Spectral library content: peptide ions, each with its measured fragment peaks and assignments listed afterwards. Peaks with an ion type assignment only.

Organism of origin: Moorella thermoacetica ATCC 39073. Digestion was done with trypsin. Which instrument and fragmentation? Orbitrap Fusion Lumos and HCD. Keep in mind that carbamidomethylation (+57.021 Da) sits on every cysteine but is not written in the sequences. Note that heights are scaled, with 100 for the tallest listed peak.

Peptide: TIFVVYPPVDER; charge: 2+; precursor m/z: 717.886
(120.081,96) imm(F)
(136.076,45) imm(Y)
(175.119,47) y1
(187.144,48) a2
(215.139,47) b2
(219.149,19) FV-28 internal
(247.144,26) FV internal
(304.162,42) y2
(362.207,41) b3
(712.364,100) y6
(875.428,76) y7
(974.495,74) y8
(1220.634,27) y10
Estimated confidence: near certain

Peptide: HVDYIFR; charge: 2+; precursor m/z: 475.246
(110.072,56) imm(H)
(120.081,16) imm(F)
(136.076,15) imm(Y)
(158.093,6) y1-17
(175.119,29) y1
(209.140,66) a2
(237.135,27) b2
(279.098,5) DY internal
(305.161,11) y2-17
(334.151,4) b3-18
(352.163,4) b3
(378.167,7) VDY internal
(515.226,5) b4
(598.335,43) y4
(713.363,100) y5
(812.431,66) y6
Estimated confidence: near certain

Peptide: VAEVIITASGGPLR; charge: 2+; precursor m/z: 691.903
(143.118,17) a2
(171.113,41) b2
(175.119,31) y1
(201.087,9) AE internal
(201.124,15) EV-28 internal
(229.117,18) EV internal
(300.155,73) b3
(371.232,11) a4
(399.226,34) b4
(413.238,23) AEVI internal
(499.303,19) y5
(512.309,11) b5
(586.333,30) y6
(657.371,33) y7
(758.417,87) y8
(871.499,100) y9
(984.585,77) y10
(1083.657,17) y11
Estimated confidence: near certain

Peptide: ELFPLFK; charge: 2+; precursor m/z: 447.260
(120.081,92) imm(F)
(129.103,8) y1-18
(130.087,5) y1-17
(147.113,12) y1
(183.149,12) PL-28 internal
(211.144,23) PL internal
(215.139,38) a2
(217.134,4) FP-28 internal
(225.124,6) b2-18
(243.134,6) b2
(245.129,5) FP internal
(252.663,15) y4^2
(276.171,8) y2-18
(294.181,52) y2
(326.197,6) y5^2
(358.213,19) LFP internal
(407.266,16) y3
(486.306,3) y4-18
(504.319,100) y4
(651.387,30) y5
Estimated confidence: near certain

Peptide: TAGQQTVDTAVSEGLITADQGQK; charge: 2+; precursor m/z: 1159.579
(173.091,18) b2
(257.123,22) QQ internal
(358.169,23) b4
(443.227,26) y4-17
(460.250,47) y4
(569.273,27) b6-18
(575.276,38) y5
(646.324,29) y6
(668.332,26) b7-18
(747.362,100) y7
(860.449,31) y8
(1030.561,53) y10
(1142.579,45) y11-17
(1246.631,72) y12
(1345.677,45) y13
(1632.794,32) y16
Estimated confidence: near certain